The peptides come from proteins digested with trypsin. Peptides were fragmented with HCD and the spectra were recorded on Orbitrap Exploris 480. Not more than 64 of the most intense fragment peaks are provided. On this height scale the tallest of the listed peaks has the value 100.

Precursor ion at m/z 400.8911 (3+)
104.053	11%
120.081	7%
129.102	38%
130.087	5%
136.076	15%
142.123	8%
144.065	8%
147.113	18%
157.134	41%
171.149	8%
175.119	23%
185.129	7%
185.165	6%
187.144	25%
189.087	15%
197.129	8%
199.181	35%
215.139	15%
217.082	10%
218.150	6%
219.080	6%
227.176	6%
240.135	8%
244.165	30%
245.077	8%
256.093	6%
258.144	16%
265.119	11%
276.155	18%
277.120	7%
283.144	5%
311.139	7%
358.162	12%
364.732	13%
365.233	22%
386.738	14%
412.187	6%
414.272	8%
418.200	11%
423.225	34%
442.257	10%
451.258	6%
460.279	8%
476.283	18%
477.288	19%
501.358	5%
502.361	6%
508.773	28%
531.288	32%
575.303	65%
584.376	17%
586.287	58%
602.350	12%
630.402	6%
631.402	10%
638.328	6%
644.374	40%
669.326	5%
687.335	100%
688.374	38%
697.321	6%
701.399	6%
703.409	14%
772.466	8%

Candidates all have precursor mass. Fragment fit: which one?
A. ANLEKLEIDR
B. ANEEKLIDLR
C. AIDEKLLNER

Answer: C
b and y ions matched to peaks: 1 for A, 1 for B and 9 for C.

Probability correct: 0.99
Marked peaks: [(157.134, "a2+"), (175.119, "y1+"), (185.129, "b2+"), (358.162, "internal IDE"), (386.738, "y6++"), (418.200, "y3+"), (442.257, "y7-H2O++"), (451.258, "y7++"), (508.773, "y8++"), (531.288, "y4+"), (644.374, "y5+"), (772.466, "y6+")]